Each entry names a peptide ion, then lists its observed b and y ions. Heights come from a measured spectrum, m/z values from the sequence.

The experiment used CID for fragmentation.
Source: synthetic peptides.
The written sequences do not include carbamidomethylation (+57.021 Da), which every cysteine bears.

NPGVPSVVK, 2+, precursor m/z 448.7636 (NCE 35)
m/z 212.103 (I 13) "b2", m/z 269.124 (I 9) "b3", m/z 368.193 (I 22) "b4", m/z 391.742 (I 87) "y8^2+", m/z 432.282 (I 15) "y4", m/z 529.334 (I 100) "y5", m/z 628.403 (I 11) "y6", m/z 685.424 (I 39) "y7", m/z 750.414 (I 2) "b8"

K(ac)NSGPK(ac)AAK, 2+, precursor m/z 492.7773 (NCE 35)
m/z 147.113 (I 5) "y1", m/z 218.150 (I 18) "y2", m/z 285.156 (I 49) "b2", m/z 289.187 (I 28) "y3", m/z 372.188 (I 18) "b3", m/z 384.206 (I 2) "b7^2+", m/z 407.725 (I 1) "y8^2+", m/z 419.725 (I 1) "b8^2+", m/z 429.209 (I 5) "b4", m/z 459.293 (I 4) "y4",
m/z 526.262 (I 2) "b5", m/z 556.345 (I 20) "y5", m/z 613.367 (I 38) "y6", m/z 696.367 (I 12) "b6", m/z 700.399 (I 100) "y7", m/z 767.405 (I 10) "b7", m/z 814.442 (I 12) "y8", m/z 838.442 (I 10) "b8"

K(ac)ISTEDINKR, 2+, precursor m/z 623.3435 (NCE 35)
m/z 284.197 (I 15) "b2", m/z 303.214 (I 2) "y2", m/z 323.188 (I 1) "y5^2+", m/z 371.229 (I 7) "b3", m/z 417.257 (I 7) "y3", m/z 472.277 (I 2) "b4", m/z 481.749 (I 21) "y8^2+", m/z 530.341 (I 16) "y4", m/z 536.288 (I 6) "b9^2+", m/z 538.291 (I 5) "y9^2+",
m/z 601.319 (I 4) "b5", m/z 645.368 (I 14) "y5", m/z 716.346 (I 6) "b6", m/z 774.410 (I 12) "y6", m/z 829.430 (I 1) "b7", m/z 875.458 (I 16) "y7", m/z 943.473 (I 1) "b8", m/z 962.490 (I 100) "y8", m/z 1071.568 (I 3) "b9", m/z 1075.574 (I 4) "y9"

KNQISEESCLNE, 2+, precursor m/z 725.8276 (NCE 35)
m/z 243.145 (I 4) "b2", m/z 262.103 (I 20) "y2", m/z 371.204 (I 9) "b3", m/z 375.187 (I 9) "y3", m/z 458.722 (I 1) "b8^2+", m/z 484.288 (I 49) "b4", m/z 535.218 (I 17) "y4", m/z 538.737 (I 3) "b9^2+", m/z 571.320 (I 18) "b5", m/z 595.280 (I 19) "b10^2+",
m/z 622.250 (I 31) "y5", m/z 652.301 (I 100) "b11^2+", m/z 700.362 (I 41) "b6", m/z 751.293 (I 16) "y6", m/z 829.405 (I 59) "b7", m/z 880.335 (I 16) "y7", m/z 916.437 (I 29) "b8", m/z 967.367 (I 60) "y8", m/z 1076.468 (I 28) "b9", m/z 1080.451 (I 10) "y9",
m/z 1189.552 (I 76) "b10", m/z 1208.510 (I 5) "y10", m/z 1303.595 (I 3) "b11"

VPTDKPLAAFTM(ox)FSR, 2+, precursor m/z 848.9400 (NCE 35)
m/z 298.176 (I 2) "b3", m/z 409.219 (I 1) "y3", m/z 413.203 (I 14) "b4", m/z 541.298 (I 27) "b5", m/z 556.255 (I 2) "y4", m/z 578.795 (I 3) "y10^2+", m/z 642.842 (I 22) "y11^2+", m/z 657.302 (I 5) "y5", m/z 700.356 (I 7) "y12^2+", m/z 751.435 (I 16) "b7",
m/z 799.406 (I 31) "y14^2+", m/z 804.371 (I 13) "y6", m/z 822.472 (I 9) "b8", m/z 875.408 (I 13) "y7", m/z 893.509 (I 5) "b9", m/z 946.445 (I 12) "y8", m/z 1040.578 (I 6) "b10", m/z 1059.529 (I 4) "y9", m/z 1141.625 (I 2) "b11", m/z 1156.582 (I 100) "y10",
m/z 1284.677 (I 9) "y11", m/z 1399.704 (I 3) "y12", m/z 1500.752 (I 3) "y13", m/z 1522.761 (I 2) "b14"

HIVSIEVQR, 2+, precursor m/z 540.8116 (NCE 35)
m/z 251.150 (I 39) "b2", m/z 303.178 (I 1) "y2", m/z 350.219 (I 6) "b3", m/z 402.246 (I 5) "y3", m/z 437.251 (I 2) "b4", m/z 531.289 (I 20) "y4", m/z 644.373 (I 4) "y5", m/z 679.377 (I 3) "b6", m/z 731.405 (I 23) "y6", m/z 778.446 (I 1) "b7",
m/z 830.473 (I 100) "y7", m/z 906.504 (I 1) "b8", m/z 943.557 (I 10) "y8"